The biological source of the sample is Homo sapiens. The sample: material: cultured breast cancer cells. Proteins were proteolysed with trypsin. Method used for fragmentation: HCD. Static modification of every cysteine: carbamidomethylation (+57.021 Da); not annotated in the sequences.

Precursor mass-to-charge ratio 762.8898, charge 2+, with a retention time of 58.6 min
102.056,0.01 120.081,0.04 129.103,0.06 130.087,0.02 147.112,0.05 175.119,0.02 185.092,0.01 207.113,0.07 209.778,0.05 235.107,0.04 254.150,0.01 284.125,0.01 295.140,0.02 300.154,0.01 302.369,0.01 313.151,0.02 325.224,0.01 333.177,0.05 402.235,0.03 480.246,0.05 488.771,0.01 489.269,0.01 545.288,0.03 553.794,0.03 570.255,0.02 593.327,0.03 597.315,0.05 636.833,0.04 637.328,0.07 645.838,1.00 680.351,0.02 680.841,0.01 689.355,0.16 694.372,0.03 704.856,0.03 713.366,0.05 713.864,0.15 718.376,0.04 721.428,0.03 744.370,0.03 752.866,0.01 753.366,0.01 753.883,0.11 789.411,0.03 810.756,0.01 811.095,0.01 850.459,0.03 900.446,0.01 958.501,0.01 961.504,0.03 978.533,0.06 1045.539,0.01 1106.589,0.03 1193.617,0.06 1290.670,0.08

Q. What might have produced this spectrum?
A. FSPSQQEKLFGEK
Confidence: 99%

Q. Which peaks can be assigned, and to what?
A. immonium E = 102.06; immonium F = 120.08; y1-H2O = 129.10; y1-NH3 = 130.09; y1 = 147.11; internal-SP = 185.09; a2 = 207.11; b2 = 235.11; internal-PSQ-H2O = 295.14; internal-PSQ = 313.15; y3 = 333.18; y4 = 480.25; y9-NH3^2+ = 545.29; y9^2+ = 553.79; internal-PSQQE = 570.26; y5 = 593.33; y10^2+ = 597.32; y11-H2O^2+ = 636.83; y11-NH3^2+ = 637.33; y11^2+ = 645.84; y12-H2O^2+ = 680.35; b12-H2O^2+ = 680.84; y12^2+ = 689.36; y6 = 721.43; prec-H2O^2+ = 753.88; y7 = 850.46; y8-NH3 = 961.50; y8 = 978.53; b9 = 1045.54; y9 = 1106.59; y10 = 1193.62; y11 = 1290.67

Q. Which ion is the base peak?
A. m/z 645.838 is y11^2+: the last 11 residues (PSQQEKLFGEK), charge 2+.

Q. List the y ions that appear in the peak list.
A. y1, y3, y4, y5, y6, y7, y8, y9, y10, y11 and y12.

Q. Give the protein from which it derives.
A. GTPase-activating protein and VPS9 domain-containing protein 1 (GAPVD1, Q14C86), residues 226 to 238.

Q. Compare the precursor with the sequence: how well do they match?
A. Compared with the calculated m/z (762.8883), the error amounts to +2.0 ppm.